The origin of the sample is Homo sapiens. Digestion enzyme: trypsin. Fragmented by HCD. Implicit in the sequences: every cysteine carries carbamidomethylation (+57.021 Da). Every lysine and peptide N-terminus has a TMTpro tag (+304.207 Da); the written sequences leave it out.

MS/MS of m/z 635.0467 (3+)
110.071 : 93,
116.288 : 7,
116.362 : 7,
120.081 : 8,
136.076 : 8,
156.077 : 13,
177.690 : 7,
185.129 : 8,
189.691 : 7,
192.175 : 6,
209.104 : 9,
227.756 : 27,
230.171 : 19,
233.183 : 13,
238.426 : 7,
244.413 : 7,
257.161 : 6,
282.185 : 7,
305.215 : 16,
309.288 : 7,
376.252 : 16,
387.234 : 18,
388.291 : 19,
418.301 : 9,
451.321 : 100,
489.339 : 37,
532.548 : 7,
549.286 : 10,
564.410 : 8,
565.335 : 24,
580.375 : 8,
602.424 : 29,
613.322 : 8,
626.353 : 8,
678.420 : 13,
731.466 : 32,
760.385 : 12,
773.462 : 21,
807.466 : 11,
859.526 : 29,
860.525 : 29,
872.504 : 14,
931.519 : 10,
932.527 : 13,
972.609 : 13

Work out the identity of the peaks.
451.321: y1 +K, 773.462: y4 +HGQ, 387.234: y4^2+, 376.252: b1 +A, 489.339: b2 +I, 602.424: b3 +L, 731.466: b4 +E, 859.526: b5 +Q, 972.609: b6 +I, 209.104: int(AH), 110.071: imm(H), 305.215: whole tag, 860.525: b5 M+1

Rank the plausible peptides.
AILEQISAHGQK (secure)

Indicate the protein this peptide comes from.
Protein FAM83H (FAM83H, Q6ZRV2), residues 1042 to 1053.

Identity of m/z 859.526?
m/z 859.526 = b5; the first 5 residues (AILEQ), charge 1+.

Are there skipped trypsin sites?
There are none.

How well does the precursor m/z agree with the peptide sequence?
Taking 635.0467 as the calculated m/z, the error equals -0.1 ppm.